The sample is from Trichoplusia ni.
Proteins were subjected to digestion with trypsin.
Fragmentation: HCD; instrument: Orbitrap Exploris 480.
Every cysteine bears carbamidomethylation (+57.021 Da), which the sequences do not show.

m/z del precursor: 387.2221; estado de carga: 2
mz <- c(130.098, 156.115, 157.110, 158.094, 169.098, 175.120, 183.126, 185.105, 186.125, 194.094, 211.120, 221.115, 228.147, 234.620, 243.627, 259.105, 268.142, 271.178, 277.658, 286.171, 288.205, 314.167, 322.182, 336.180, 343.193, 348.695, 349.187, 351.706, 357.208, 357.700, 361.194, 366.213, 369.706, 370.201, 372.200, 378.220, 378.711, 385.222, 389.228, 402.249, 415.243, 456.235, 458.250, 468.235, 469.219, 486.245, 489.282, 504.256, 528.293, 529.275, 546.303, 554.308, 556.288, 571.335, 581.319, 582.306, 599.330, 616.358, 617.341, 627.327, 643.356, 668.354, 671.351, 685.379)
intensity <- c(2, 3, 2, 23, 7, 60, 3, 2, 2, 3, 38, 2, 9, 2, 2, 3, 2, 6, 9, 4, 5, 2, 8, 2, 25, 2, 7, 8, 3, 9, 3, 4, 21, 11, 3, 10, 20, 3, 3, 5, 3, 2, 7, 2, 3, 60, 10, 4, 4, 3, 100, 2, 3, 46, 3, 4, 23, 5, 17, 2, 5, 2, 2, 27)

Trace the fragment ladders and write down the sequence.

A precursor at m/z 387.2221 with charge 2+ means a neutral mass of 772.430 Da.

y ions: C-terminus first, starting mass water plus a proton (19.018):
y1 175.120: +156.102 = R
y2 288.205: +113.085 = L/I
y3 402.249: +114.044 = N
y4 489.282: +87.033 = S
y5 546.303: +57.021 = G
From the last y ion to the intact peptide (MH+): 227.13 = maybe A + R, or L/I + N, or Q + V; order not shown

The b ladder begins at 1.007 (a proton) and is read from the N-terminus:
b2 228.147: +227.140 = maybe A + R, or L/I + N, or Q + V; order not shown
b4 372.200: +144.053 = maybe G + S; order not shown
b5 486.245: +114.045 = N
b6 599.330: +113.085 = L/I
Gap from the last b ion to MH+ - H2O: 156.10 = R

The steps fix (227.140 Da)GSNLR, where a mass stands for residues that they leave open. Read L as L or I.

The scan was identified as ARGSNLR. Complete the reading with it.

AR weighs 227.138, for the gap of 227.140.
Peptide mass: 772.430 Da (calculated).

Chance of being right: 99%
Matched peaks: 157.110 -> y1-H2O | 158.094 -> y1-NH3 | 175.120 -> y1 | 211.120 -> b2-NH3 | 228.147 -> b2 | 234.620 -> b5-H2O(2+) | 243.627 -> b5(2+) | 259.105 -> internal-GSN | 268.142 -> b3-NH3 | 271.178 -> y2-NH3 | 288.205 -> y2 | 343.193 -> y6-NH3(2+) | 351.706 -> y6(2+) | 372.200 -> b4 | 378.220 -> p-H2O(2+) | 378.711 -> p-NH3(2+) | 385.222 -> y3-NH3 | 402.249 -> y3 | 458.250 -> a5 | 468.235 -> b5-H2O | 469.219 -> b5-NH3 | 486.245 -> b5 | 489.282 -> y4 | 528.293 -> y5-H2O | 529.275 -> y5-NH3 | 546.303 -> y5 | 571.335 -> a6 | 581.319 -> b6-H2O | 582.306 -> b6-NH3 | 599.330 -> b6 | 685.379 -> y6-NH3